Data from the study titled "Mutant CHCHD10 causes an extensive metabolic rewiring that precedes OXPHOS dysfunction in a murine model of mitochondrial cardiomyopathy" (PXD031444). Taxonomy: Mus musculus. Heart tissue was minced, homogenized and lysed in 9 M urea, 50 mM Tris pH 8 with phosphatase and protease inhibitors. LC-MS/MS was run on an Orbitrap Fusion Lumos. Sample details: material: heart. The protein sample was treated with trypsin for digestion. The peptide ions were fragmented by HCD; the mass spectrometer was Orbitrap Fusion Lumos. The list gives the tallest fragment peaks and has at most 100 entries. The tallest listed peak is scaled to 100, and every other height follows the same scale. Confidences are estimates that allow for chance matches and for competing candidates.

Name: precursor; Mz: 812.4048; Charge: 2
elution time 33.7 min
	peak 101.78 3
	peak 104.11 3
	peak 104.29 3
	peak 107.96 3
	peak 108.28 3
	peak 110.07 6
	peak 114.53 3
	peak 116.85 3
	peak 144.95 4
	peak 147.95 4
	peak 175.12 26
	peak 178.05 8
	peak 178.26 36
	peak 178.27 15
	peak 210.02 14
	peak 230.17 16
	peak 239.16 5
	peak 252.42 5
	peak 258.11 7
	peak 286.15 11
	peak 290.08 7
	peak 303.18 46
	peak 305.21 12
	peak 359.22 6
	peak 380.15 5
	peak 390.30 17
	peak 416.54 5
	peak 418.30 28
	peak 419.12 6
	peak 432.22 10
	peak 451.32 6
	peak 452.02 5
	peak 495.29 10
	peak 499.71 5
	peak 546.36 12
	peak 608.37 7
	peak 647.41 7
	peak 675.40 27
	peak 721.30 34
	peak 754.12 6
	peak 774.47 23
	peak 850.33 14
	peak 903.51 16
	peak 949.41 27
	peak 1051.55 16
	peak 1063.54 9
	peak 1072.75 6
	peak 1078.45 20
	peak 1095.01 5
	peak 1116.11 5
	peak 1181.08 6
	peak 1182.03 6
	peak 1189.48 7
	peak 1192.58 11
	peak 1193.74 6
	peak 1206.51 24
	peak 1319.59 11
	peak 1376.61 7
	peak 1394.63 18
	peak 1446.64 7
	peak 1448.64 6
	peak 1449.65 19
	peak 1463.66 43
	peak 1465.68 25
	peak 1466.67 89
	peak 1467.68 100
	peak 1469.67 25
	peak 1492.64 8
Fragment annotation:
175.12: y1 +R
303.18: y2 +Q
432.22: y3 +E
721.30: y5 +C[Carbamidomethyl]E
850.33: y6 +E
949.41: y7 +V
1078.45: y8 +E
1206.51: y9 +Q
418.30: b1 +[TMTpro]-L
546.36: b2 +Q
675.40: b3 +E
774.47: b4 +V
903.51: b5 +E
1063.54: b6 +C[Carbamidomethyl]
1192.58: b7 +E
286.15: y2-NH3
1189.48: y9-NH3
390.30: a1
647.41: a3
419.12: int(EC[Carbamidomethyl]E)
305.21: tag ion
Proposed sequence: [TMTpro]-LQEVEC[Carbamidomethyl]EEQR, 0.99
Modifications: a TMTpro tag on the N-terminus and carbamidomethylation on C6; Chemical formula: C60[13C]7H111N17[15N]2O25S; Monoisotopic mass: 1622.7895 Da; Precursor error: +3.4 ppm; Explained intensity: 39%; Cleavages seen: 9 of 9; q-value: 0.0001; From protein: Sorting nexin-1 (Snx1, Q9WV80); Observed mass: 1622.795 Da; Order taken from the database: none